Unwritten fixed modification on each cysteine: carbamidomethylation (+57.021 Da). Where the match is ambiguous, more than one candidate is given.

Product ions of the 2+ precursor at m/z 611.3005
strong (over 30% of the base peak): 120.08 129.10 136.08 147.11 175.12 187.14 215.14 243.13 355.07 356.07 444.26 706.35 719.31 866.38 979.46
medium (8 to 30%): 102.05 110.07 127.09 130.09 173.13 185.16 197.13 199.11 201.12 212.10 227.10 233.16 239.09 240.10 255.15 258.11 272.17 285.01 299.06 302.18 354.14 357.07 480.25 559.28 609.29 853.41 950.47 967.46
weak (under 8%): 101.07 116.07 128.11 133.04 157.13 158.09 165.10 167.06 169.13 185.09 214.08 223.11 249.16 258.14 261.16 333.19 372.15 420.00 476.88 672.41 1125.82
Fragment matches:
175.12,y1
272.17,y2
444.26,y4
559.28,y5
719.31,y6
866.38,y7
979.46,y8
243.13,b2
158.09,y1-NH3
255.15,y2-NH3
215.14,a2
102.05,immonium E
120.08,immonium F
133.04,immonium C(cam)
Assignment: LEIFCDTAPR
Posterior probability: 99%
Mods: only the fixed ones; Calculated monoisotopic mass: 1220.5860 Da; Cleavages seen: 7 of 9; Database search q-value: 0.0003; Organism: Phaeodactylum tricornutum; Neutral mass: 1220.586 Da

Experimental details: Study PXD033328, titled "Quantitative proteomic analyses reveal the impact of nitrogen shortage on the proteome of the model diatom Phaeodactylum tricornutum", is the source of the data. Source organism: Phaeodactylum tricornutum. Experimental condition: strain: Pt1 CCMP2561; material: cells; time: 7 days. Proteins were digested with trypsin. Fragmentation: HCD; instrument: Q Exactive HF.